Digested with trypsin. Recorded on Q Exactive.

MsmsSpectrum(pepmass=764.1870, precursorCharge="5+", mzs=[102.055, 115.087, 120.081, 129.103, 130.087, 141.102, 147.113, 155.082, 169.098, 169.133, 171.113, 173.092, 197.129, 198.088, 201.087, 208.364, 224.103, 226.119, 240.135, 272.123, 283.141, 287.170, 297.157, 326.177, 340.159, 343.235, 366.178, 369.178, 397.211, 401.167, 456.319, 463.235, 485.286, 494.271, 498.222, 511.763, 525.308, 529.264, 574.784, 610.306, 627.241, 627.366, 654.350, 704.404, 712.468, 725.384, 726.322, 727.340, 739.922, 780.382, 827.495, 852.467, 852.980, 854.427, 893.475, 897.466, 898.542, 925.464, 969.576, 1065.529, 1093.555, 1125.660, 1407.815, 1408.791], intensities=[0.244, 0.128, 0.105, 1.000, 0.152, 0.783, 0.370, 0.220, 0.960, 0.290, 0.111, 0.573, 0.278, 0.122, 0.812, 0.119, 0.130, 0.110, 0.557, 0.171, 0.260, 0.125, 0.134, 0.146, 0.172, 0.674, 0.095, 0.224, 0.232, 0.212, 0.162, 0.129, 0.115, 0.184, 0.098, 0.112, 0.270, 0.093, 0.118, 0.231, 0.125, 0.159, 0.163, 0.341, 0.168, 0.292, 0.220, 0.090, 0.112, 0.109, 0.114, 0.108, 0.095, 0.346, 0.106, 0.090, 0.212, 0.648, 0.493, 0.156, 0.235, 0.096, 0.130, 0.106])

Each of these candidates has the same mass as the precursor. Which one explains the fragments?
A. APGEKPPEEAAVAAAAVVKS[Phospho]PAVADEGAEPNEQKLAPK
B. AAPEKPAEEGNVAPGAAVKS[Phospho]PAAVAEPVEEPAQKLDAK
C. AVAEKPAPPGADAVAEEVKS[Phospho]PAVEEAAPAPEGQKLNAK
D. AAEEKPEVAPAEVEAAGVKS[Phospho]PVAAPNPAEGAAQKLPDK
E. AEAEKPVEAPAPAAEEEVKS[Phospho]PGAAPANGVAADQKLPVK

Result: E, AEAEKPVEAPAPAAEEEVKS[Phospho]PGAAPANGVAADQKLPVK.

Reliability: 0.99
Peak identities:
| m/z | ion |
|---|---|
| 147.113 | y1 +K |
| 343.235 | y3 +PV |
| 456.319 | y4 +L |
| 712.468 | y6 +QK |
| 827.495 | y7 +D |
| 898.542 | y8 +A |
| 969.576 | y9 +A |
| 485.286 | y9²⁺ |
| 1125.660 | y11 +GV |
| 704.404 | y14²⁺ +PAN |
| 739.922 | y15²⁺ +A |
| 852.467 | y18²⁺ +PGA |
| 201.087 | b2 +AE |
| 272.123 | b3 +A |
| 401.167 | b4 +E |
| 529.264 | b5 +K |
| 725.384 | b7 +PV |
| 854.427 | b8 +E |
| 925.464 | b9 +A |
| 463.235 | b9²⁺ |
| 511.763 | b10²⁺ +P |
| 1093.555 | b11 +A |
| 129.103 | y1-H2O |
| 130.087 | y1-NH3 |
| 173.092 | a2 |
| 897.466 | a9 |
| 141.102 | int AP-CO |
| 155.082 | int PG |
| 169.098 | int AP |
| 169.133 | int PV-CO |
| 171.113 | int VA |
| 197.129 | int PV |
| 226.119 | int PGA |
| 240.135 | int APA |
| 283.141 | int PAN |
| 297.157 | int PGAA |
| 369.178 | int EAPA |
| 397.211 | int PVEA |
| 498.222 | int PAAEE |
| 102.055 | imm E |